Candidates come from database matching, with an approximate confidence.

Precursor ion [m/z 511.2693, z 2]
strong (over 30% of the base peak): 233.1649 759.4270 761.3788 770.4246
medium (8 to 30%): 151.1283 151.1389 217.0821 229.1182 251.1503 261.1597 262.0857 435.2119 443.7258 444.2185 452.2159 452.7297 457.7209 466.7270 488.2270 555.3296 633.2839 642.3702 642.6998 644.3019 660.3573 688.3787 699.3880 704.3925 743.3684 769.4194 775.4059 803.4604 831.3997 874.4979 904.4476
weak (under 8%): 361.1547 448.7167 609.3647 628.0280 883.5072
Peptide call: FLKNGQSEV
Probability: 99%
Elemental formula: C45H72N12O15 | Calculated monoisotopic mass: 1020.5240 Da | Mass error: +0.0 ppm | Intensity explained: 46% | Cleavages seen: 5 of 8 | From protein: Dedicator of cytokinesis protein 11 (DOCK11, Q5JSL3) | Species: Homo sapiens | Observed mass: 1020.524 Da
Identified fragments:
* 217.08 = SE internal
* 229.12 = y2-H2O
* 233.16 = a2
* 261.16 = b2
* 443.73 = b8-H2O 2+
* 444.22 = b8-NH3 2+
* 452.73 = b8 2+
* 633.28 = y6
* 688.38 = b6
* 743.37 = y7-H2O
* 761.38 = y7
* 775.41 = b7
* 904.45 = b8

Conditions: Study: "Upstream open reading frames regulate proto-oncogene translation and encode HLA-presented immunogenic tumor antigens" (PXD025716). Organism(s): Homo sapiens. Conditions of this sample: material: CD34-enriched hematopoietic progenitor cells from mobilized blood; clinical group: benign (no hematological malignancy); extract: HLA class I peptides (W6/32 immunoaffinity); method: nano-LC-MS/MS, Orbitrap Fusion Lumos, CID, positive. Enzyme field: none; sample not digested. Fragmented by CID.